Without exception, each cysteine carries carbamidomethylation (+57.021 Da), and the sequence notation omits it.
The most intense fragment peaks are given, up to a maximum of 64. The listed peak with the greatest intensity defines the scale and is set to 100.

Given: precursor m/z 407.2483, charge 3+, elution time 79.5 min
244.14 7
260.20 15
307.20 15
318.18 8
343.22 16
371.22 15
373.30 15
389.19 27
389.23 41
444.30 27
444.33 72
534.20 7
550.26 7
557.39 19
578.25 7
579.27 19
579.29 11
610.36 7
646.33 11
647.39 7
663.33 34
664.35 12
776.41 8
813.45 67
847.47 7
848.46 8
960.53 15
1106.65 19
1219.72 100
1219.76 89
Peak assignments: 260.20 [y2+], 444.33 [y4+], 557.39 [y5+], 663.33 [b5+], 776.41 [b6+], 847.47 [b7+], 960.53 [b8+], 1106.65 [y9+], 1219.72 [precursor+]
Sequence: LKEEYLALIK [almost certain, 98%]
Error: +0.6 ppm | Protein: Ubiquitin-fold modifier-conjugating enzyme 1 (D915_009172, A0A4E0R0C5) | Organism: Fasciola hepatica | Precursor neutral mass: 1218.723 Da | Order not fixed by the main ion series: K2-Y5, I9-K10

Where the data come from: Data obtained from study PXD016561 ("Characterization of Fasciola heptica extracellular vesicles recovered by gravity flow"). Taxon: Fasciola hepatica. Recorded for this sample: material: extracellular vesicles from excretory-secretory products; time: adult stage, 5 h culture; extract: gravity flow dialysis isolation. Proteolytic enzyme: trypsin.